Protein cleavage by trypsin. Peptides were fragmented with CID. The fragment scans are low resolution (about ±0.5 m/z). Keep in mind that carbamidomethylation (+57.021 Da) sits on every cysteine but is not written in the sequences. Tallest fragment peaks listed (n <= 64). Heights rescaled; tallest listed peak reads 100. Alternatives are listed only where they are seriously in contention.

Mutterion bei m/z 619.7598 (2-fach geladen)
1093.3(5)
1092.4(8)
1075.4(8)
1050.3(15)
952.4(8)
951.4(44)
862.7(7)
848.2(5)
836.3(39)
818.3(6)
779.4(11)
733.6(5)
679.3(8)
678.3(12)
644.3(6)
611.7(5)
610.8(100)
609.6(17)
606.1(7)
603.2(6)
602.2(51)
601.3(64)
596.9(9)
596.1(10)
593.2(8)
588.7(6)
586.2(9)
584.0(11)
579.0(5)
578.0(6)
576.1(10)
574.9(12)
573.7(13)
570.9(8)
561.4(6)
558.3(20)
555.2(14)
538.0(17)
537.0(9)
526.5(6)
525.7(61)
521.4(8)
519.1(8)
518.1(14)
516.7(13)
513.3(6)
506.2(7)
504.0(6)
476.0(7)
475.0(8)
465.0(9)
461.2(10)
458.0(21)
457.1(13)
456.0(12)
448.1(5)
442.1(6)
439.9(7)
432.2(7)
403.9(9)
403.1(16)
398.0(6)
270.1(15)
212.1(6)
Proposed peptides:
#1 STVDGTCGGPCK, secure
Molecular formula: C47H79N15O20S2
Share of listed intensity explained: 44%
Bond coverage: 8 of 11
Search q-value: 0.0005
Observed mass: 1237.505 Da
Peak labels:
1093.3(5) "b11+i"
1092.4(8) "b11"
1075.4(8) "b11-17"
1050.3(15) "y10"
952.4(8) "y9+i"
951.4(44) "y9"
862.7(7) "n/a"
848.2(5) "n/a"
836.3(39) "y8"
818.3(6) "n/a"
779.4(11) "y7"
733.6(5) "n/a"
679.3(8) "n/a"
678.3(12) "y6"
644.3(6) "n/a"
611.7(5) "n/a"
610.8(100) "precursor-18^2"
609.6(17) "n/a"
606.1(7) "n/a"
603.2(6) "n/a"
602.2(51) "n/a"
601.3(64) "n/a"
596.9(9) "n/a"
596.1(10) "n/a"
593.2(8) "n/a"
588.7(6) "n/a"
586.2(9) "n/a"
584.0(11) "n/a"
579.0(5) "n/a"
578.0(6) "n/a"
576.1(10) "n/a"
574.9(12) "n/a"
573.7(13) "n/a"
570.9(8) "n/a"
561.4(6) "n/a"
558.3(20) "n/a"
555.2(14) "n/a"
538.0(17) "n/a"
537.0(9) "n/a"
526.5(6) "n/a"
525.7(61) "y10^2"
521.4(8) "n/a"
519.1(8) "n/a"
518.1(14) "y5"
516.7(13) "y10-18^2"
513.3(6) "n/a"
506.2(7) "n/a"
504.0(6) "n/a"
476.0(7) "n/a"
475.0(8) "n/a"
465.0(9) "n/a"
461.2(10) "y4"
458.0(21) "n/a"
457.1(13) "n/a"
456.0(12) "n/a"
448.1(5) "n/a"
442.1(6) "b5-18"
439.9(7) "n/a"
432.2(7) "a5"
403.9(9) "n/a"
403.1(16) "b4"
398.0(6) "n/a"
270.1(15) "b3-18"
212.1(6) "n/a"